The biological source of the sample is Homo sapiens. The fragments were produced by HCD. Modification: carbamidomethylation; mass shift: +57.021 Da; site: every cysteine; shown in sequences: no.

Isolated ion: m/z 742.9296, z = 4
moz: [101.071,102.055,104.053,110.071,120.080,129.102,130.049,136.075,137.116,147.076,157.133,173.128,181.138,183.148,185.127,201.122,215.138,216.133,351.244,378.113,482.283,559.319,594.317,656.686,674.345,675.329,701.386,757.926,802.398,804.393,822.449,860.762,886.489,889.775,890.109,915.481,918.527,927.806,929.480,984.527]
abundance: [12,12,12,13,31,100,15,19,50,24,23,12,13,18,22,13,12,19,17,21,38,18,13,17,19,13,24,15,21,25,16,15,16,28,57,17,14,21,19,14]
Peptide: SKKELKELIQKELTIGSKLQDAEIAR (fairly confident, 90%)
Mods: none
Monoisotopic mass: 2967.6968 Da
Share of listed intensity explained: 24%
Bonds covered: 10 of 25
Residues whose order the peaks leave open: S1-K2, K3-Q10, T14-I15, G16-K18, A22-R26
Fragment ions:
y5	559.319
y6	674.345
y7	802.398
y8	915.481
y11(2+)	594.317
y13(2+)	701.386
y14(2+)	757.926
y15(2+)	822.449
y16(2+)	886.489
y24(3+)	918.527
b2	216.133
Imm-Q	101.071
Imm-E	102.055